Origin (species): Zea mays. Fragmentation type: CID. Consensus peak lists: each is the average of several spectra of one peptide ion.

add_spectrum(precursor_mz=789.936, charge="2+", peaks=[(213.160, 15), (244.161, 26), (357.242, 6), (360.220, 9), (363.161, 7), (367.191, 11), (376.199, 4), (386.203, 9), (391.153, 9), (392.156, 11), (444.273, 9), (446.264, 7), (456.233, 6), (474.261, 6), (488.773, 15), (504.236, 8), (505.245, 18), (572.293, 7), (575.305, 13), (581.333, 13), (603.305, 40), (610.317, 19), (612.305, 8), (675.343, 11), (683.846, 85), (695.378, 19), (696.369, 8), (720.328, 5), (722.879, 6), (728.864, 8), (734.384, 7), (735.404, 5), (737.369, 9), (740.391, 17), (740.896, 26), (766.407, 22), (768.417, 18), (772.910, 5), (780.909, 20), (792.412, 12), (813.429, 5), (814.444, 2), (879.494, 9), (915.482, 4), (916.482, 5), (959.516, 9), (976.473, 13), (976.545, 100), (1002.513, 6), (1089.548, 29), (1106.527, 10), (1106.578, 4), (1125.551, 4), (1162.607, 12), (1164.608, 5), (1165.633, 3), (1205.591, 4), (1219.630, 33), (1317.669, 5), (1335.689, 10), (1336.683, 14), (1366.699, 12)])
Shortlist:
1. VLFGGEPLANHSIPK [99%]
Formula: C73H115N19O20 | Monoisotopic mass: 1577.8566 Da | Stretches of unproven order: P14-K15
Assignments: 244.161 (y2) | 357.242 (y3) | 444.273 (y4) | 581.333 (y5) | 695.378 (y6) | 766.407 (y7) | 879.494 (y8) | 976.545 (y9) | 488.773 (y9(2+)) | 1162.607 (y11) | 1219.630 (y12) | 610.317 (y12(2+)) | 1366.699 (y13) | 683.846 (y13(2+)) | 740.391 (y14(2+)) | 213.160 (b2) | 360.220 (b3) | 474.261 (b5) | 603.305 (b6) | 813.429 (b8) | 1335.689 (b13) | 959.516 (y9-17) | 675.343 (y13-17(2+)) | 1205.591 (b12-17) | 1317.669 (b13-18) | 446.264 (a5) | 575.305 (a6) | 780.909 (p-18(2+)) | 391.153 (internal FGGE) | 696.369 (y6 M+1) | 740.896 (y14(2+) M+1) | 814.444 (b8 M+1) | 1336.683 (b13 M+1)